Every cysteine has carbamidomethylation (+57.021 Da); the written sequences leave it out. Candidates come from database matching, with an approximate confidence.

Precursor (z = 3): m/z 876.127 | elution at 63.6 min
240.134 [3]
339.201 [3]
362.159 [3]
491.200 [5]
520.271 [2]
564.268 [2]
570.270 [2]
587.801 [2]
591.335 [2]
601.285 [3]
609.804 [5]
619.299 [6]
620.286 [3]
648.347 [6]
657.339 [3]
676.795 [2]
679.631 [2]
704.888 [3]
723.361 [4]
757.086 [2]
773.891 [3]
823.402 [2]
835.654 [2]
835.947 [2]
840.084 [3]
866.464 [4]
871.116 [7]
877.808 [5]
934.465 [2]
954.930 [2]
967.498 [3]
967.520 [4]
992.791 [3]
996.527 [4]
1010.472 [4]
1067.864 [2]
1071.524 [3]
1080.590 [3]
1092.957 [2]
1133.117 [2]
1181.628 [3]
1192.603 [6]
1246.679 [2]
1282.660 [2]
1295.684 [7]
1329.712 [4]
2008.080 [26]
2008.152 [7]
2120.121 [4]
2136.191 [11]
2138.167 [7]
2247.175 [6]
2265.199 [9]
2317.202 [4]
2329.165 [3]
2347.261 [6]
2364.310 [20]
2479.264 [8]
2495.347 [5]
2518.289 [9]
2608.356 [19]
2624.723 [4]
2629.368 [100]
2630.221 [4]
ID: MMVEKPLQNFINTLTDKIEAYK (firm, 99%)
PTMs: none; Bonds covered: 13 of 21; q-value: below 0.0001; Neutral mass: 2625.359 Da; Order taken from the database: P6-N9, D16-A20, Y21-K22
Assignments:
240.134 [3] "unassigned"
339.201 [3] "int(PLQ)"
362.159 [3] "b3"
491.200 [5] "b4"
520.271 [2] "unassigned"
564.268 [2] "unassigned"
570.270 [2] "unassigned"
587.801 [2] "unassigned"
591.335 [2] "y10²⁺"
601.285 [3] "b5-H2O"
609.804 [5] "b10²⁺"
619.299 [6] "b5"
620.286 [3] "unassigned"
648.347 [6] "y11²⁺"
657.339 [3] "b11-H2O²⁺"
676.795 [2] "unassigned"
679.631 [2] "unassigned"
704.888 [3] "y12²⁺"
723.361 [4] "b12²⁺"
757.086 [2] "unassigned"
773.891 [3] "b13²⁺"
823.402 [2] "unassigned"
835.654 [2] "unassigned"
835.947 [2] "unassigned"
840.084 [3] "unassigned"
866.464 [4] "y7"
871.116 [7] "unassigned"
877.808 [5] "unassigned"
934.465 [2] "unassigned"
954.930 [2] "unassigned"
967.498 [3] "unassigned"
967.520 [4] "y8"
992.791 [3] "unassigned"
996.527 [4] "unassigned"
1010.472 [4] "unassigned"
1067.864 [2] "unassigned"
1071.524 [3] "b9"
1080.590 [3] "y9"
1092.957 [2] "unassigned"
1133.117 [2] "y19²⁺"
1181.628 [3] "y10"
1192.603 [6] "unassigned"
1246.679 [2] "unassigned"
1282.660 [2] "unassigned"
1295.684 [7] "y11"
1329.712 [4] "unassigned"
2008.080 [26] "y17"
2008.152 [7] "unassigned"
2120.121 [4] "unassigned"
2136.191 [11] "y18"
2138.167 [7] "unassigned"
2247.175 [6] "y19-H2O"
2265.199 [9] "y19"
2317.202 [4] "b20"
2329.165 [3] "unassigned"
2347.261 [6] "y20-NH3"
2364.310 [20] "y20"
2479.264 [8] "unassigned"
2495.347 [5] "y21"
2518.289 [9] "unassigned"
2608.356 [19] "unassigned"
2624.723 [4] "unassigned"
2629.368 [100] "unassigned"
2630.221 [4] "unassigned"

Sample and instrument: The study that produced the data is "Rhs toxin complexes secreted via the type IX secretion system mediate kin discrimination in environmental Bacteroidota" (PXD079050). Organism of origin: Chryseobacterium nematophagum. The peptides result from digestion with trypsin. Mass spectrometer: timsTOF HT.